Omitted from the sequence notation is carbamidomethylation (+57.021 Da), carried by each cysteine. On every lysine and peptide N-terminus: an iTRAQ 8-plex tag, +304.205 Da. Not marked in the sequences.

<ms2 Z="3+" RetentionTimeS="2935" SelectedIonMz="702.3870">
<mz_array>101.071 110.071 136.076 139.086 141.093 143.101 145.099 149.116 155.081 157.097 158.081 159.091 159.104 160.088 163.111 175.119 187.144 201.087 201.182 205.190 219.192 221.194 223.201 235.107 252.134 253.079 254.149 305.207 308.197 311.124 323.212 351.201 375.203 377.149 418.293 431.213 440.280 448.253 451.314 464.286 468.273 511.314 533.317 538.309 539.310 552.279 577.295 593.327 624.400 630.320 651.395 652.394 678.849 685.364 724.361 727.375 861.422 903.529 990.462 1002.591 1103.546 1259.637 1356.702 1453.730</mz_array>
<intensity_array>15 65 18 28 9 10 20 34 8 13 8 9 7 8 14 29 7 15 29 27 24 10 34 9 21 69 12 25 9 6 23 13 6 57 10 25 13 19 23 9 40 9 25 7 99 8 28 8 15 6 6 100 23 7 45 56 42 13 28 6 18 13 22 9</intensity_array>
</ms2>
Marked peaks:
y1	175.119
y4	448.253
y5	577.295
y6	724.361
y7	861.422
y7^2	431.213
y8	990.462
y9	1103.546
y9^2	552.279
y11	1259.637
y11^2	630.320
y12	1356.702
y12^2	678.849
y13	1453.730
y13^2	727.375
b1	468.273
b2	539.310
b3	652.394
b6	903.529
b7	1002.591
a1	440.280
a2	511.314
a3	624.400
PG internal	155.081
GV internal	157.097
PPG internal	252.134
PGV internal	254.149
LPP internal	308.197
PPGV internal	351.201
PPGVL internal	464.286
PPGVLE internal	593.327
H immonium	110.071
Y immonium	136.076
Candidate: YALPPGVLEHFETATR, near certain
Mods: only the fixed ones
Measured neutral mass: 2104.139 Da
Order taken from the database: T13-T15

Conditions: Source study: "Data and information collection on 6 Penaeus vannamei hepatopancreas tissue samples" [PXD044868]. Material from Penaeus vannamei was analysed. The sample: material: hepatopancreas; treatment: white spot syndrome virus infection; time: 12 h post infection. The protease here was trypsin. The measurements were made on Q Exactive HF.